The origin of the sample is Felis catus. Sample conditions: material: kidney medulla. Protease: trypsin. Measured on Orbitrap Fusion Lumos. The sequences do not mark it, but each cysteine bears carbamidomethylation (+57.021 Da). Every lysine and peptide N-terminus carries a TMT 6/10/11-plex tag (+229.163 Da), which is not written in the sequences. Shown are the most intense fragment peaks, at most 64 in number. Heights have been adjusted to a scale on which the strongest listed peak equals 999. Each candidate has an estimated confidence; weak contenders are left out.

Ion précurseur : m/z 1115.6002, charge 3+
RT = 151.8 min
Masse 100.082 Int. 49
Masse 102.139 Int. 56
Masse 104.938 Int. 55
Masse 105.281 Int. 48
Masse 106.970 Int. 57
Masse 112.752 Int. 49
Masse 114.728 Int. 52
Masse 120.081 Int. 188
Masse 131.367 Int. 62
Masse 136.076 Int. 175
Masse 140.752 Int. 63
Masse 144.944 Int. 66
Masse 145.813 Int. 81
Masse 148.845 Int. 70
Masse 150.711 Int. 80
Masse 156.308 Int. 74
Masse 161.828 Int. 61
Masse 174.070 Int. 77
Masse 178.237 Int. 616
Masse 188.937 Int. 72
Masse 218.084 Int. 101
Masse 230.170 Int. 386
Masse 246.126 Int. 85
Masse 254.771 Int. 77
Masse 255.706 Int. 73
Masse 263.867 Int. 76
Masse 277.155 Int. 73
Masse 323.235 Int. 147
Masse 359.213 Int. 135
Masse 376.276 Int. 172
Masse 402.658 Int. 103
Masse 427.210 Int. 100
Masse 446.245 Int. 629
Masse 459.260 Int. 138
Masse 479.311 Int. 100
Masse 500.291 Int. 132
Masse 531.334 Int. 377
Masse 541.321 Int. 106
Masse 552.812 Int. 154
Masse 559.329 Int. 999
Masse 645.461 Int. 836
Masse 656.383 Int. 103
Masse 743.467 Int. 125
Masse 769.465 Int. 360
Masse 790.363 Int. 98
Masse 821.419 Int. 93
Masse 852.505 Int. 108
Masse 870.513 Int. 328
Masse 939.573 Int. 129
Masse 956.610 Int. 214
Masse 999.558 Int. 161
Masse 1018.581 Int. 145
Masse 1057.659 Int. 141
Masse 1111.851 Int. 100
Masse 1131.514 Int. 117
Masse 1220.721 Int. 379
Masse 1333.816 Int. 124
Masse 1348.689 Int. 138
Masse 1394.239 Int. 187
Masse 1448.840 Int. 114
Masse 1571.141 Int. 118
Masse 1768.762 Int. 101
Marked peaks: 376.276 is y1, 645.461 is y3, 323.235 is y3(2+), 956.610 is y6, 1057.659 is y7, 1220.721 is y8, 1333.816 is y9, 359.213 is b1, 446.245 is b2, 559.329 is b3, 656.383 is b4, 769.465 is b5, 870.513 is b6, 1348.689 is b10, 743.467 is y4-NH3, 541.321 is b3-H2O, 852.505 is b6-H2O, 531.334 is a3, 277.155 is internal LY, 459.260 is internal PLTF, 120.081 is imm. F, 136.076 is imm. Y, 230.170 is whole tag
Match: ESIPLTFSEDCLYLNIYTPVDLRK (almost certain, 99%)
Mods: only the fixed ones | Molecular formula: C147[13C]8H244N32[15N]2O45S | Calculated monoisotopic mass: 3343.7780 Da | Mass error: +0.2 ppm | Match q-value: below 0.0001 | Precursor neutral mass: 3343.779 Da